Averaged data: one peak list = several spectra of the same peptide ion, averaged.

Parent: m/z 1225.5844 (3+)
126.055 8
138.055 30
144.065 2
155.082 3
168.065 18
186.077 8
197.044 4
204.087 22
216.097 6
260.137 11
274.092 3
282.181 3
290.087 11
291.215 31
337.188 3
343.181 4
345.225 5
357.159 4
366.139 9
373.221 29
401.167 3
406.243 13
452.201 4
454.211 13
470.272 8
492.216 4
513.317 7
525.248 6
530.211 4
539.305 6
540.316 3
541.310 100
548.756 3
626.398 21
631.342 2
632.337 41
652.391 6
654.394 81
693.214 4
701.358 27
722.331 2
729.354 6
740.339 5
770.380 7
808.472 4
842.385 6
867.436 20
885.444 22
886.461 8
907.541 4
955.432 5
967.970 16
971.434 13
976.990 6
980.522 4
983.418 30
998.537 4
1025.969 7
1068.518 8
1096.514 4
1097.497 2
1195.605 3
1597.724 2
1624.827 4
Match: (+144.10)-DLPAIPGVTSPTSDEPPMQASQSQLPSS(+79.97)PEDK(+144.10), probability 90%
Formula: C148[13C]6H249N38[15N]2O59PS
Calculated monoisotopic mass: 3673.7314 Da
Share of listed intensity explained: 69%
Species: Mus musculus
Marked peaks: 155.082 = int. PG; 216.097 = int. SQ; 260.137 = b1+; 282.181 = int. LPA; 291.215 = y1+; 345.225 = a2+; 357.159 = int. PMQ; 373.221 = b2+; 401.167 = int. PTSD; 406.243 = y2+; 454.211 = int. PPMQ; 470.272 = b3+; 492.216 = y7++; 513.317 = a4+; 525.248 = int. PPMQA; 530.211 = int. PTSDE; 541.310 = b4+; 548.756 = y8++; 626.398 = a5+; 632.337 = y4+; 654.394 = b5+; 693.214 = int. PSS(+79.97)PED; 701.358 = y5-H3PO4+; 808.472 = b7+; 885.444 = y7-H3PO4+; 886.461 = y7-H3PO4+ M+1; 907.541 = b8+; 976.990 = y17-H3PO4++; 983.418 = y7+; 998.537 = y8-H3PO4+; 1025.969 = y17++; 1096.514 = y8+; 1597.724 = y13+; 1624.827 = b15+

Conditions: Source organism: Mus musculus. MS2 fragmentation method: HCD.